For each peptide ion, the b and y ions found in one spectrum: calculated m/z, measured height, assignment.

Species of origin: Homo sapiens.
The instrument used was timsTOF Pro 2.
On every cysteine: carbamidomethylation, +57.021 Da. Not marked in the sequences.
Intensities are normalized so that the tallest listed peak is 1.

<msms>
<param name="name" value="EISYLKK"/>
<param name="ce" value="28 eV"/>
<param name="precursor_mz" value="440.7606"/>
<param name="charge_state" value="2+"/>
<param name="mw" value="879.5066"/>
<mzs>751.471 734.408 638.387 551.355 493.229 388.292 330.166 275.208 243.134</mzs>
<intensities>0.47 0.51 1.00 0.42 0.46 0.99 0.47 0.63 0.61</intensities>
<assignment>"y6" "b6" "y5" "y4" "b4" "y3" "b3" "y2" "b2"</assignment>
</msms>

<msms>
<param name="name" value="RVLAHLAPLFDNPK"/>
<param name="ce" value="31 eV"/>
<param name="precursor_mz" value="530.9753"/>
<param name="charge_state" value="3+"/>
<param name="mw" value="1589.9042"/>
<mzs>901.478 830.441 577.357 473.235 440.298 415.724 345.724 244.166</mzs>
<intensities>0.42 0.52 0.62 0.50 1.00 0.71 0.71 0.48</intensities>
<assignment>"y8" "y7" "b5" "y4" "b4" "y7(2+)" "b6(2+)" "y2"</assignment>
</msms>

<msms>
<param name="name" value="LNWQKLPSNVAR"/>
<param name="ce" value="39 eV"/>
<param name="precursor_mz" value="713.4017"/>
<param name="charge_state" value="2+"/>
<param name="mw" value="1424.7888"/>
<mzs>1198.669 1081.579 1012.590 884.531 783.451 756.436 670.367 643.352 546.299 542.272 414.214 246.156</mzs>
<intensities>0.19 0.21 0.45 0.44 0.46 0.40 0.31 1.00 0.31 0.30 0.54 0.29</intensities>
<assignment>"y10" "b9" "y9" "y8" "b6" "y7" "b5" "y6" "y5" "b4" "b3" "y2"</assignment>
</msms>

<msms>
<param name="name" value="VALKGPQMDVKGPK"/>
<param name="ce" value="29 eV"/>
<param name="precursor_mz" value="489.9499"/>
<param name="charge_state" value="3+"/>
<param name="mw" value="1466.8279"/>
<mzs>1056.551 1039.560 999.529 902.476 825.465 774.418 694.425 684.887 649.368 643.377 592.826 584.331 528.779 528.350 469.313 429.282 301.187 244.166</mzs>
<intensities>0.80 0.55 0.44 0.51 0.64 0.66 0.40 1.00 0.77 0.33 0.76 0.29 0.58 0.41 0.55 0.38 0.45 0.35</intensities>
<assignment>"y10" "b10" "y9" "y8" "b8" "y7" "b7" "y13(2+)" "y12(2+)" "y6" "y11(2+)" "b11(2+)" "y10(2+)" "y5" "b5" "y4" "y3" "y2"</assignment>
</msms>

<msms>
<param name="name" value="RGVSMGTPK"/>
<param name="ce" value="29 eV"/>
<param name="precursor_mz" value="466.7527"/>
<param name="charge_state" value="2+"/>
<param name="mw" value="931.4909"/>
<mzs>786.393 776.397 719.376 689.340 620.307 588.292 533.275 531.271 400.230 345.213 244.166</mzs>
<intensities>0.10 0.49 0.17 0.54 0.39 0.42 0.59 0.50 1.00 0.79 0.83</intensities>
<assignment>"b8" "y8" "y7" "b7" "y6" "b6" "y5" "b5" "b4" "y3" "y2"</assignment>
</msms>

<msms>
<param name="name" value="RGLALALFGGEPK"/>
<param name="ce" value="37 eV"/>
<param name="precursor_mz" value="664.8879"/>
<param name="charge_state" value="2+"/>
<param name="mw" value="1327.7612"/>
<mzs>1182.663 1115.646 1085.610 956.568 931.525 899.546 842.525 818.441 695.456 634.320 582.372 511.335 430.230 373.208 244.166</mzs>
<intensities>0.62 0.56 0.70 0.99 0.43 0.47 0.38 0.59 0.76 0.41 0.20 1.00 0.76 0.45 0.68</intensities>
<assignment>"b12" "y11" "b11" "b10" "y9" "b9" "b8" "y8" "b7" "y6" "b6" "b5" "y4" "y3" "y2"</assignment>
</msms>

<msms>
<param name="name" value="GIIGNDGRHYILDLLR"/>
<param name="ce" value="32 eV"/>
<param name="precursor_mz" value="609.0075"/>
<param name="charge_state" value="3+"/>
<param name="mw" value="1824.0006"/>
<mzs>920.470 905.545 827.955 825.952 783.411 771.413 769.410 742.902 742.482 685.881 629.398 628.367 598.812 542.270 521.806 516.314 460.738 455.261 401.287 284.197</mzs>
<intensities>0.32 0.32 0.59 0.48 0.68 1.00 0.77 0.51 0.34 0.54 0.42 0.44 0.83 0.50 0.55 0.40 0.54 0.67 0.16 0.46</intensities>
<assignment>"b9" "y7" "y14(2+)" "b15(2+)" "b8" "y13(2+)" "b14(2+)" "y12(2+)" "y6" "y11(2+)" "y5" "y10(2+)" "b11(2+)" "b10(2+)" "y8(2+)" "y4" "b9(2+)" "b5" "y3" "b3"</assignment>
</msms>

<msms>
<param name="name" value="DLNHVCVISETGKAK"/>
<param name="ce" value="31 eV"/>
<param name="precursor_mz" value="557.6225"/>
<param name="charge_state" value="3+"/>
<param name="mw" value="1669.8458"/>
<mzs>951.472 932.541 838.388 833.473 739.319 721.875 720.389 633.357 579.289 504.314 480.220 419.697 403.266 346.245 218.150</mzs>
<intensities>0.17 0.63 0.58 0.38 0.28 0.49 1.00 0.58 0.29 0.60 0.42 0.43 0.45 0.44 0.40</intensities>
<assignment>"b8" "y9" "b7" "y8" "b6" "y13(2+)" "y7" "y6" "b5" "y5" "b4" "b7(2+)" "y4" "y3" "y2"</assignment>
</msms>

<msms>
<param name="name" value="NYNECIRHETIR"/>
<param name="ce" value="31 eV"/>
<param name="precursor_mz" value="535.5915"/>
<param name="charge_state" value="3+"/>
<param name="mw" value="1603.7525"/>
<mzs>950.415 745.862 664.330 655.352 607.309 542.788 518.293 406.230 389.251 288.203</mzs>
<intensities>0.37 0.75 1.00 0.45 0.73 0.78 0.53 0.07 0.45 0.36</intensities>
<assignment>"b7" "y11(2+)" "y10(2+)" "y5" "y9(2+)" "y8(2+)" "y4" "y6(2+)" "y3" "y2"</assignment>
</msms>

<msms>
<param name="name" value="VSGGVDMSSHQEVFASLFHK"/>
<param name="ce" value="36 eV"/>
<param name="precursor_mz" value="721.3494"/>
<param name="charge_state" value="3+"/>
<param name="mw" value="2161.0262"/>
<mzs>1516.754 1429.722 1214.511 1205.631 1077.573 1031.986 988.470 959.959 948.530 931.449 881.914 849.462 824.401 758.881 715.365 702.393 646.286 631.356 544.324 431.240 400.219 284.172</mzs>
<intensities>0.37 0.28 0.13 0.40 0.38 0.86 1.00 0.69 0.23 0.56 0.64 0.51 0.53 0.39 0.50 0.67 0.35 0.24 0.53 0.37 0.33 0.95</intensities>
<assignment>"y13" "y12" "b12" "y10" "y9" "y19(2+)" "y18(2+)" "y17(2+)" "y8" "y16(2+)" "y15(2+)" "y7" "y14(2+)" "y13(2+)" "y12(2+)" "y6" "b7" "y5" "y4" "y3" "b5" "y2"</assignment>
</msms>

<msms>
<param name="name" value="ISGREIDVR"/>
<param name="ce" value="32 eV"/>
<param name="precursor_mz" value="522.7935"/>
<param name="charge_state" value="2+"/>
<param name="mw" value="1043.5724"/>
<mzs>870.468 771.400 656.373 631.341 543.289 502.298 414.246 389.214 274.187</mzs>
<intensities>0.09 1.00 0.14 0.39 0.24 0.34 0.21 0.18 0.77</intensities>
<assignment>"b8" "b7" "b6" "y5" "b5" "y4" "b4" "y3" "y2"</assignment>
</msms>

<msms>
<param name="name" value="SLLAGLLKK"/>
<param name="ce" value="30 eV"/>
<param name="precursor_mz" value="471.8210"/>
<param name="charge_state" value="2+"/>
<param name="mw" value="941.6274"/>
<mzs>855.603 742.519 629.434 558.397 555.350 501.376 442.266 388.292 314.207 275.208</mzs>
<intensities>0.43 1.00 0.65 0.88 0.22 0.39 0.26 0.39 0.38 0.47</intensities>
<assignment>"y8" "y7" "y6" "y5" "b6" "y4" "b5" "y3" "b3" "y2"</assignment>
</msms>

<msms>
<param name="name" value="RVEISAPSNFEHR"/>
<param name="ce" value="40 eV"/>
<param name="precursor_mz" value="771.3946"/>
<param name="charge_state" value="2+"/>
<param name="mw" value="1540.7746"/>
<mzs>1385.681 1367.670 1230.611 1157.570 1044.486 954.500 886.417 585.336 312.178</mzs>
<intensities>1.00 0.72 0.78 0.21 0.47 0.68 0.57 0.53 0.98</intensities>
<assignment>"y12" "b12" "b11" "y10" "y9" "b9" "y7" "b5" "y2"</assignment>
</msms>

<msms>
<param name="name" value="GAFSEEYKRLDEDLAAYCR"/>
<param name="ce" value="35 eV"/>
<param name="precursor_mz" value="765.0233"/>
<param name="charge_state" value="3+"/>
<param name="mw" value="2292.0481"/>
<mzs>1296.622 1225.552 1083.002 1009.468 997.441 965.952 901.431 868.398 862.910 836.909 784.315 770.849 755.378 753.371 713.336 691.330 648.815 640.287 621.251 569.250 534.759 498.213 363.166</mzs>
<intensities>0.86 0.43 0.71 0.52 0.52 0.83 0.67 0.36 0.77 1.00 0.63 0.71 0.91 0.75 0.65 0.50 0.68 0.27 0.62 0.75 0.59 0.62 0.73</intensities>
<assignment>"b11" "y10" "y17(2+)" "y16(2+)" "y8" "y15(2+)" "y14(2+)" "y7" "b15(2+)" "y13(2+)" "b7" "b13(2+)" "y12(2+)" "y6" "b12(2+)" "y11(2+)" "b11(2+)" "y5" "b6" "y4" "b9(2+)" "y3" "b4"</assignment>
</msms>